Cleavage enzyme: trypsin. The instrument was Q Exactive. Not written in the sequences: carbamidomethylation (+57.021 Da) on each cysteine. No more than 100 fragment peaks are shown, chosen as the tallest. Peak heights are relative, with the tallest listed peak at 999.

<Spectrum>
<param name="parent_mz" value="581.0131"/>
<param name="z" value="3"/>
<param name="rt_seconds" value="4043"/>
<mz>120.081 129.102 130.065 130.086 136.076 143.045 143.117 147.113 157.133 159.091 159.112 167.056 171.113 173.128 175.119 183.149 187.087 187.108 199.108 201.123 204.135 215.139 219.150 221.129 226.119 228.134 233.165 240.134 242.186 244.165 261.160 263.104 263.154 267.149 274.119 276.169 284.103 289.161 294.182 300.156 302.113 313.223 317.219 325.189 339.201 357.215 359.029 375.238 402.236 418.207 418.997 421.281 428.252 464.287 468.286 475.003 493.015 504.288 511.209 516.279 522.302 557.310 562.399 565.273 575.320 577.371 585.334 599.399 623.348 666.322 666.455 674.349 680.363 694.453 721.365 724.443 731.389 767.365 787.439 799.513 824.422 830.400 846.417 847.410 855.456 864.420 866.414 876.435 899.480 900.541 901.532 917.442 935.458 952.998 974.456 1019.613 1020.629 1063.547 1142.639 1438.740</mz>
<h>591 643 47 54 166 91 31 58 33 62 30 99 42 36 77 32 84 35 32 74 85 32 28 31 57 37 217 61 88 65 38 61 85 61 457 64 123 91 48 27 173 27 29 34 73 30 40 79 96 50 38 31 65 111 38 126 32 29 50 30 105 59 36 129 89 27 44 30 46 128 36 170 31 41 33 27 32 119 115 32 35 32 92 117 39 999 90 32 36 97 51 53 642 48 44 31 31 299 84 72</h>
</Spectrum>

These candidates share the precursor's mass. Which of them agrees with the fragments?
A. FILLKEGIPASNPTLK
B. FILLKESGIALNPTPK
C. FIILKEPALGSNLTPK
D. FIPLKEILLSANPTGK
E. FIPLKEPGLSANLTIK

D.

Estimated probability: 99%
Annotated peaks: 147.113 y1 | 204.135 y2 | 402.236 y4 | 516.279 y5 | 674.349 y7 | 787.439 y8 | 1142.639 y11 | 261.160 b2 | 599.399 b5 | 129.102 y1-H2O | 130.086 y1-NH3 | 187.108 y2-NH3 | 233.165 a2 | 120.081 imm(F)
Probably co-isolated: DWFDIKAPTTFENR, charge 3, m/z 580.62; its peaks: 175.119 y1 | 289.161 y2 | 302.113 b2 | 418.207 y3 | 565.273 y4 | 666.322 y5 | 767.365 y6 | 864.420 y7 | 935.458 y8 | 1438.740 y12